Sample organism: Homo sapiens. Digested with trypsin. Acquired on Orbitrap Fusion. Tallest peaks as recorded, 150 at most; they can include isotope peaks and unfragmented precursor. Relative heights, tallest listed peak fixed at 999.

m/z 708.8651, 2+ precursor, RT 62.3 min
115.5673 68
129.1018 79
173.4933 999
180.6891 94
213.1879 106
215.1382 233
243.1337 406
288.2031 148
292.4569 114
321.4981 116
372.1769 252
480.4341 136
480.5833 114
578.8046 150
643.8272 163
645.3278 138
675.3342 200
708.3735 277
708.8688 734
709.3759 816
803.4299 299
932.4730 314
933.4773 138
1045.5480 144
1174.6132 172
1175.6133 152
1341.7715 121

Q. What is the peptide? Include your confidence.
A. LEELEKEEELR (near certain)

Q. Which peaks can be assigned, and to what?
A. 288.2031 [y2], 675.3342 [y5], 803.4299 [y6], 932.4730 [y7], 1045.5480 [y8], 1174.6132 [y9], 243.1337 [b2], 372.1769 [b3], 578.8046 [y9-H2O 2+], 215.1382 [a2], 708.8688 [prec 2+], 709.3759 [prec 2+ isotope], 933.4773 [y7 isotope], 1175.6133 [y9 isotope]

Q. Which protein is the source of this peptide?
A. GTP-binding protein 4 (GTPBP4, Q9BZE4), residues 450 to 460.